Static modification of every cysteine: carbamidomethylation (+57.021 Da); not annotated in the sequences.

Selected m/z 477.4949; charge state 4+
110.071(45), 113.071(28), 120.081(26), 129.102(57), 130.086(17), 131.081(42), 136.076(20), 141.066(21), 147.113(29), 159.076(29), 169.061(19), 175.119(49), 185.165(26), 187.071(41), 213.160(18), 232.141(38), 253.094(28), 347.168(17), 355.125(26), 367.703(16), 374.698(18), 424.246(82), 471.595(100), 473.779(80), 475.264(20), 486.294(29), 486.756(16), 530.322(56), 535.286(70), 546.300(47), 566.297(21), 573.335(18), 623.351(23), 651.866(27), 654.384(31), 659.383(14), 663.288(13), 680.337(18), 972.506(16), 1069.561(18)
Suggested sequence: GTSGGLLHDPPSEIAKDGR, probability 99%
Mods: none; Monoisotopic mass: 1905.9545 Da; Precursor mass error: -2.1 ppm; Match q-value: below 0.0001; Source protein: Divergent protein kinase domain 2A (DIPK2A, Q8NDZ4); Position in protein: 376-394; Protein's organism: Homo sapiens; Observed mass: 1905.950 Da
Interpreted peaks:
110.071(45) <Imm-H>, 113.071(28) <?>, 120.081(26) <?>, 129.102(57) <?>, 130.086(17) <?>, 131.081(42) <a2>, 136.076(20) <?>, 141.066(21) <b2-H2O>, 147.113(29) <?>, 159.076(29) <b2>, 169.061(19) <?>, 175.119(49) <y1>, 185.165(26) <?>, 187.071(41) <?>, 213.160(18) <?>, 232.141(38) <y2>, 253.094(28) <?>, 347.168(17) <y3>, 355.125(26) <?>, 367.703(16) <?>, 374.698(18) <?>, 424.246(82) <?>, 471.595(100) <?>, 473.779(80) <?>, 475.264(20) <y4>, 486.294(29) <?>, 486.756(16) <y9++>, 530.322(56) <?>, 535.286(70) <y10++>, 546.300(47) <y5>, 566.297(21) <?>, 573.335(18) <?>, 623.351(23) <?>, 651.866(27) <?>, 654.384(31) <?>, 659.383(14) <y6>, 663.288(13) <?>, 680.337(18) <?>, 972.506(16) <y9>, 1069.561(18) <y10>

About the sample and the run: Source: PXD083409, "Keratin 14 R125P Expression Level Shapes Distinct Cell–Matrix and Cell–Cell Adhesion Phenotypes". Taxon: Homo sapiens. The sample: material: integrin adhesion complexes from keratinocytes; time: 72 h culture; extract: DTBP-crosslinked integrin adhesion complex isolation, in-gel trypsin digestion. Protein cleavage by trypsin. MS used: Q Exactive HF.